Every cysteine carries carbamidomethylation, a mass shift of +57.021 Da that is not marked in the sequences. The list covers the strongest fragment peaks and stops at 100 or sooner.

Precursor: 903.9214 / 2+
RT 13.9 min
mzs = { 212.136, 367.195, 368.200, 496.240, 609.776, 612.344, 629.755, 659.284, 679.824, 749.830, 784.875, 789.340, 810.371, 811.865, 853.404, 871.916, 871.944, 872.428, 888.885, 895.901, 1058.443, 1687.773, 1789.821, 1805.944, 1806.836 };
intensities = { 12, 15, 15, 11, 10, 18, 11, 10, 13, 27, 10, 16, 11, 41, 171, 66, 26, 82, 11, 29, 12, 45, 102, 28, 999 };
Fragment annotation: 367.195 y3+; 496.240 y4+; 612.344 b6+; 811.865 y14++; 871.916 precursor-CH4SO++; 1058.443 y9+; 1806.836 precursor+
Candidate: LAAELNHAQESM(+15.99)EGYK (90%)
Modifications: oxidation on M12 | Calculated mass: 1805.8254 Da | Explained intensity: 65% | Cleavages seen: 5 of 15 | Observed mass: 1805.828 Da | Order not fixed by the main ion series: L1-A2, A3-N6, A8-M12, G14-K16

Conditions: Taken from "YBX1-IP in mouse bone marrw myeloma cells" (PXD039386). The biological source of the sample is Mus musculus. Conditions of this sample: material: bone marrow myeloma cells; treatment: immunoprecipitation with anti-YBX1 antibody; extract: YBX1 immunoprecipitate, in-gel trypsin digest. The proteins were cleaved with trypsin. These are CID spectra acquired on Q Exactive HF.